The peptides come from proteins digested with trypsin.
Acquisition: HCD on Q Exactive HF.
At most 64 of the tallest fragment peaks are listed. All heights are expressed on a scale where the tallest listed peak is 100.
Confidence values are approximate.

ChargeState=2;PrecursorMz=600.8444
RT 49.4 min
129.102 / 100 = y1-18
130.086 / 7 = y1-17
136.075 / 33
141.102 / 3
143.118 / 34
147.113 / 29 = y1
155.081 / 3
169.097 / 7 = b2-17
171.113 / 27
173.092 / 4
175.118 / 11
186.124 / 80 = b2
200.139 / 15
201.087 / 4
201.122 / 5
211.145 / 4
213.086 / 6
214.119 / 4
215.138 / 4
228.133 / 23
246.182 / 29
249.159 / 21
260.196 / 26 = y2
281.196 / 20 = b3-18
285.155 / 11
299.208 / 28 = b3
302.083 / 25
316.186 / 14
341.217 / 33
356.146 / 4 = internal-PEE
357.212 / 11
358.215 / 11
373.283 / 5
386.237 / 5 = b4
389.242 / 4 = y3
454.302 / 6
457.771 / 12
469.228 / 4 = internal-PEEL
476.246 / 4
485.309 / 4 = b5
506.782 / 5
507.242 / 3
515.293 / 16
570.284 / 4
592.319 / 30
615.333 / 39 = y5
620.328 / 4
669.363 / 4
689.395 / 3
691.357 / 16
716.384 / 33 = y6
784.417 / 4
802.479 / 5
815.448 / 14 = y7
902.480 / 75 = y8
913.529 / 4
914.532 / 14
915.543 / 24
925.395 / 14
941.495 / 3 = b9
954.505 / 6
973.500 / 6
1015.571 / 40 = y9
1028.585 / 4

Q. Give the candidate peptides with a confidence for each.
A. GKISVTPEELK
Assignment confidence: 99%

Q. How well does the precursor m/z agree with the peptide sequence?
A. Theoretical m/z 600.8454; mass error -1.6 ppm.

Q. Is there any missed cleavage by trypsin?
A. The sequence shows 1: after K2.

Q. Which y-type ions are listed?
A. y1, y2, y3, y5, y6, y7, y8 and y9.